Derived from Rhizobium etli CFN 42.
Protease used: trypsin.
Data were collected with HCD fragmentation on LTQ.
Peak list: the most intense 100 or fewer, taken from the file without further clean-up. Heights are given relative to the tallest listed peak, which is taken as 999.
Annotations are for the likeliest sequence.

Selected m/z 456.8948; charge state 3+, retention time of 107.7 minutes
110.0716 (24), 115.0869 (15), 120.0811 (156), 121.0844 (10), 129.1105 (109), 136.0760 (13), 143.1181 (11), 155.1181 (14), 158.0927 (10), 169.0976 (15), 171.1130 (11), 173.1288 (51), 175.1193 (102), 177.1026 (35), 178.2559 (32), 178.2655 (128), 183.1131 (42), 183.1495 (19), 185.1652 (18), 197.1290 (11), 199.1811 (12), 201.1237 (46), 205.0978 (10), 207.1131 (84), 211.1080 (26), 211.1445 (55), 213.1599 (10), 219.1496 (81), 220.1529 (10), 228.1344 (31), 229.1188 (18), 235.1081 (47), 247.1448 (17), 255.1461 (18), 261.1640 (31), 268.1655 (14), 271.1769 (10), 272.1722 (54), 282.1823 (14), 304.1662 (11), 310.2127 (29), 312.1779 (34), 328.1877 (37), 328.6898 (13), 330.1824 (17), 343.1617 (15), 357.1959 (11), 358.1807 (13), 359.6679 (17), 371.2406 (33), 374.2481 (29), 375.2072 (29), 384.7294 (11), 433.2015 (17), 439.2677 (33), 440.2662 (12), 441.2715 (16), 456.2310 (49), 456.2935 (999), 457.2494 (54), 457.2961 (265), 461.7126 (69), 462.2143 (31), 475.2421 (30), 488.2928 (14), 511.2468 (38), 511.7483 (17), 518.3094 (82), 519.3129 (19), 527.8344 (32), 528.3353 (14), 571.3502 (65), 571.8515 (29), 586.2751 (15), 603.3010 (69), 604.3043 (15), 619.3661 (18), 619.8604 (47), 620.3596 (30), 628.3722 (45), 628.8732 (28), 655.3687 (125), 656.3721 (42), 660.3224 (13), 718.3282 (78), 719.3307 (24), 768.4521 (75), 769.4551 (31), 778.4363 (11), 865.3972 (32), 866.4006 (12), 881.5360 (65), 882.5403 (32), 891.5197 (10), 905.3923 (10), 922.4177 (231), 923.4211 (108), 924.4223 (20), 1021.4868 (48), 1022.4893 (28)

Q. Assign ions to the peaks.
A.
| m/z | ion |
|---|---|
| 110.07 | Imm-H |
| 120.08 | Imm-F |
| 121.08 | Imm-F M+1 |
| 136.08 | Imm-Y |
| 158.09 | y1-NH3 |
| 173.13 | a2 |
| 175.12 | y1 |
| 183.11 | b2-H2O |
| 201.12 | b2 |
| 304.17 | int FVG |
| 312.18 | y2 |
| 330.18 | b3-H2O |
| 359.67 | y5 2+ |
| 433.20 | y6 2+ |
| 461.71 | y7 2+ |
| 462.21 | y7 2+ M+1 |
| 475.24 | y3 |
| 511.25 | y8 2+ |
| 511.75 | y8 2+ M+1 |
| 586.28 | y4-NH3 |
| 603.30 | y4 |
| 604.30 | y4 M+1 |
| 718.33 | y5 |
| 719.33 | y5 M+1 |
| 865.40 | y6 |
| 866.40 | y6 M+1 |
| 905.39 | y7-NH3 |
| 922.42 | y7 |
| 923.42 | y7 M+1 |
| 924.42 | y7 M+2 |
| 1021.49 | y8 |
| 1022.49 | y8 M+1 |

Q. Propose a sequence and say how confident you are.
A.
1. LSFVGFDQYHR (high, 99%)

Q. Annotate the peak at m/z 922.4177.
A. Ion y7 is the peak at m/z 922.4177: the last 7 residues (GFDQYHR), charge 1+.